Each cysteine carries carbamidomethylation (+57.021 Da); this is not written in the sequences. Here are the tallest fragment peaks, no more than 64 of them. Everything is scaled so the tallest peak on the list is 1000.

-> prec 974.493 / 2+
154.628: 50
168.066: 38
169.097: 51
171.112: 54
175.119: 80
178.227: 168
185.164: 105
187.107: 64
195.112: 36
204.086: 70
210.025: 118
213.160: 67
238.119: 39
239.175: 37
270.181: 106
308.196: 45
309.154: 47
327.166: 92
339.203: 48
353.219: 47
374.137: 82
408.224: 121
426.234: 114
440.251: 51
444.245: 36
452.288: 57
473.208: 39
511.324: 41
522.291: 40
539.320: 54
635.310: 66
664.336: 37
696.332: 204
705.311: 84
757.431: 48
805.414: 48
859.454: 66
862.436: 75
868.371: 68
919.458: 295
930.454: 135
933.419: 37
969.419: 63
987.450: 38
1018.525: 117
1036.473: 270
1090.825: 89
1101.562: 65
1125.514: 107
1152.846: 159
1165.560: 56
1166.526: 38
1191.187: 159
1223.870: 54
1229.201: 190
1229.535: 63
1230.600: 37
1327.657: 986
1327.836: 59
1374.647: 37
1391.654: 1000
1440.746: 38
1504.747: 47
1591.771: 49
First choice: GIVSSIPEM[+15.9949]VGGGLSSTNAR
Posterior probability: 0.99
PTMs: oxidation on M9 | Monoisotopic mass: 1946.9731 Da | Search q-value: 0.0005
Peak assignments:
154.628: 50 n/a
168.066: 38 n/a
169.097: 51 n/a
171.112: 54 b2
175.119: 80 y1
178.227: 168 n/a
185.164: 105 n/a
187.107: 64 n/a
195.112: 36 n/a
204.086: 70 n/a
210.025: 118 n/a
213.160: 67 n/a
238.119: 39 n/a
239.175: 37 n/a
270.181: 106 b3
308.196: 45 n/a
309.154: 47 n/a
327.166: 92 n/a
339.203: 48 b4-H2O
353.219: 47 n/a
374.137: 82 int PEM[+15.9949]
408.224: 121 n/a
426.234: 114 b5-H2O
440.251: 51 n/a
444.245: 36 b5
452.288: 57 n/a
473.208: 39 int PEM[+15.9949]V
511.324: 41 n/a
522.291: 40 n/a
539.320: 54 b6-H2O
635.310: 66 y6
664.336: 37 y14-CH4SO++
696.332: 204 y14++
705.311: 84 n/a
757.431: 48 n/a
805.414: 48 y8
859.454: 66 n/a
862.436: 75 y9
868.371: 68 n/a
919.458: 295 y10
930.454: 135 b9
933.419: 37 n/a
969.419: 63 n/a
987.450: 38 n/a
1018.525: 117 y11
1036.473: 270 n/a
1090.825: 89 n/a
1101.562: 65 y12-CH4SO
1125.514: 107 n/a
1152.846: 159 n/a
1165.560: 56 y12
1166.526: 38 n/a
1191.187: 159 n/a
1223.870: 54 n/a
1229.201: 190 n/a
1229.535: 63 n/a
1230.600: 37 y13-CH4SO
1327.657: 986 y14-CH4SO
1327.836: 59 n/a
1374.647: 37 n/a
1391.654: 1000 y14
1440.746: 38 y15-CH4SO
1504.747: 47 y15
1591.771: 49 y16

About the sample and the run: Taxonomy: Magallana hongkongensis. Conditions of this sample: material: larval shell; time: larva. Cleavage enzyme: trypsin. Data were collected with HCD fragmentation on Orbitrap Fusion Lumos.